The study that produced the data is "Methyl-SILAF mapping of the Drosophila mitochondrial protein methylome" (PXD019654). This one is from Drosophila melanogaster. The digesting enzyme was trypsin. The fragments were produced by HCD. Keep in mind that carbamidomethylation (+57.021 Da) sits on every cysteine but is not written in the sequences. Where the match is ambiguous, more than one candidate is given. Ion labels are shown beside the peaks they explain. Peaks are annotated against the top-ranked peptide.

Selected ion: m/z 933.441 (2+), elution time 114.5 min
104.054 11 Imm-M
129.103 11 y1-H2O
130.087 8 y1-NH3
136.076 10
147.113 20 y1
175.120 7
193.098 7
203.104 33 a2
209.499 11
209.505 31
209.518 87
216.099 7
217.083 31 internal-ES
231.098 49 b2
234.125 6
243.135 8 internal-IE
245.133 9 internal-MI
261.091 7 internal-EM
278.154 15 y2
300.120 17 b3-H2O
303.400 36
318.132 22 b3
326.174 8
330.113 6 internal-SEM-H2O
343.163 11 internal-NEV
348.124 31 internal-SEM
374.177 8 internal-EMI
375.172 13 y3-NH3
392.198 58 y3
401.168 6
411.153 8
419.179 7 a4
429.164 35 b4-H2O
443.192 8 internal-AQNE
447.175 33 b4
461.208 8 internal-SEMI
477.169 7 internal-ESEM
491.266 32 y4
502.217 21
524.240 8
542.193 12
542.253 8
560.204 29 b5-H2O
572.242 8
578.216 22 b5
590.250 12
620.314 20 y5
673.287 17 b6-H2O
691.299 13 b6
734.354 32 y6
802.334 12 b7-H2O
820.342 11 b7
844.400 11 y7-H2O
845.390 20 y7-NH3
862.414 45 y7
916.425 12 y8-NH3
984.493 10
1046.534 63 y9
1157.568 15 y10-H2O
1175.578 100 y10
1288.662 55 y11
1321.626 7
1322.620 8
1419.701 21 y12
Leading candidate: TESEMIELAQNEVNMK, 0.99
Modified residues: none
Chemical formula: C76H128N20O30S2
Monoisotopic mass: 1864.8547 Da
Share of listed intensity explained: 76%
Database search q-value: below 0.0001
Source protein: V-type proton ATPase subunit a (Vha100-2, Q9VE75)
Position in protein: 105-120
Organism: Drosophila melanogaster
Observed mass: 1864.867 Da
Residues whose order the peaks leave open: T1-E2, L8-A9